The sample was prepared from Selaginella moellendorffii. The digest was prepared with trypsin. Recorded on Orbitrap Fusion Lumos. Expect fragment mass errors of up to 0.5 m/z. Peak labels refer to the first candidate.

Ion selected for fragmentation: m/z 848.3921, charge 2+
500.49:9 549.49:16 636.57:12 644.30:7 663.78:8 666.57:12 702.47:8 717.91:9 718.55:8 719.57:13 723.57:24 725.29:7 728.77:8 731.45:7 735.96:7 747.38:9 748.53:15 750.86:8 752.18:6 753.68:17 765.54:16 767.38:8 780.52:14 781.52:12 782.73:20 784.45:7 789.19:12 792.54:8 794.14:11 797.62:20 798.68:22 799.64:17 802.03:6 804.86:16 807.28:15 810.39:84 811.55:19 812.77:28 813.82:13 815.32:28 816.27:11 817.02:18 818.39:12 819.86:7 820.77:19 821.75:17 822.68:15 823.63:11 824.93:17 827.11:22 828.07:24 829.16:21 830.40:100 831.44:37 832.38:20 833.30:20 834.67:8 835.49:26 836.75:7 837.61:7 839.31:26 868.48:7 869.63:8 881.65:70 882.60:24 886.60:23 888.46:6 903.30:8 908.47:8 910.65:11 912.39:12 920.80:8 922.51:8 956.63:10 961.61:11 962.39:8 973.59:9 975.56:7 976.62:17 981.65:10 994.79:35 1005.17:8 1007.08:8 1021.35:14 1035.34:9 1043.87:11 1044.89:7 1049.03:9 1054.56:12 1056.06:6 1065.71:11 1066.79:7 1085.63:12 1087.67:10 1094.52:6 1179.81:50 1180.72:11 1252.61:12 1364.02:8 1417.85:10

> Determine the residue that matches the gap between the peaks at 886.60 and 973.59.
Gap of 86.99 observed, consistent with residue mass 87.03 for serine (S).

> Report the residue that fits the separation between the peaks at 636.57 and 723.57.
Taking the difference yields 87.00, in agreement with serine (S), residue mass 87.03.

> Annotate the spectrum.
549.49 → y5
636.57 → y6 +S
723.57 → y7 +S
810.39 → y8 +S
881.65 → y9 +A
994.79 → y10 +L
1065.71 → y11 +A
1179.81 → y12 +N
702.47 → b7
886.60 → b9 +LA
973.59 → b10 +S
792.54 → y8-H2O
500.49 → b5-NH3
797.62 → b8-H2O
869.63 → b9-NH3
956.63 → b10-NH3
1417.85 → b15-NH3
811.55 → y8 isotope
882.60 → y9 isotope
1066.79 → y11 isotope
1180.72 → y12 isotope

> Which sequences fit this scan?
{"SSENVNALASSSSEASR": 0.99}

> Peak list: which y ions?
y5, y6, y7, y8, y9, y10, y11 and y12.